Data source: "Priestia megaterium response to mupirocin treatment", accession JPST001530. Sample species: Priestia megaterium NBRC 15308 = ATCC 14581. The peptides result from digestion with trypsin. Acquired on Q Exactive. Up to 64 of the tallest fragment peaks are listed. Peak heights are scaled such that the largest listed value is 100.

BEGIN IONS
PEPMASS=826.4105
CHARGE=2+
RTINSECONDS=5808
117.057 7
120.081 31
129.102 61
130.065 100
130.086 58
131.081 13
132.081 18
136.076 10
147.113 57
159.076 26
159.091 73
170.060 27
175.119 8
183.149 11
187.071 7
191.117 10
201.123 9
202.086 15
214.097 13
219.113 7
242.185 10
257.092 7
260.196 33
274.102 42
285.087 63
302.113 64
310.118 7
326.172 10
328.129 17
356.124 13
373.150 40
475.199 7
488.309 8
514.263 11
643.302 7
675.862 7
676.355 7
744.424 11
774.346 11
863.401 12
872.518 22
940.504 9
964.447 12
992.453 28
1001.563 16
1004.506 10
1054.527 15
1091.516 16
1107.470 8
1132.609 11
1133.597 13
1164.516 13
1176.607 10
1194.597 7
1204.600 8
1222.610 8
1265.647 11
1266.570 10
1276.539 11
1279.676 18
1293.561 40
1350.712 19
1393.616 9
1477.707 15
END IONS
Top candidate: WDAFMELRDEVLK 0.99
Elemental formula: C75H114N18O22S
Precursor mass error: -0.7 ppm
Cleavages seen: 9 of 12
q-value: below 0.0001
Measured neutral mass: 1650.806 Da
Stretches of unproven order: W1-D2, L7-D9
Ion assignments: 120.081 imm. F, 129.102 y1-18, 130.086 y1-17, 147.113 y1, 159.076 DA-28 internal, 159.091 imm. W, 187.071 DA internal, 191.117 AF-28 internal, 219.113 AF internal, 242.185 y2-18, 260.196 y2, 302.113 b2, 373.150 b3, 488.309 y4, 514.263 ELRD internal, 675.862 y11^2+, 872.518 y7, 1001.563 y8, 1132.609 y9, 1164.516 b9, 1276.539 b10-17, 1279.676 y10, 1293.561 b10, 1350.712 y11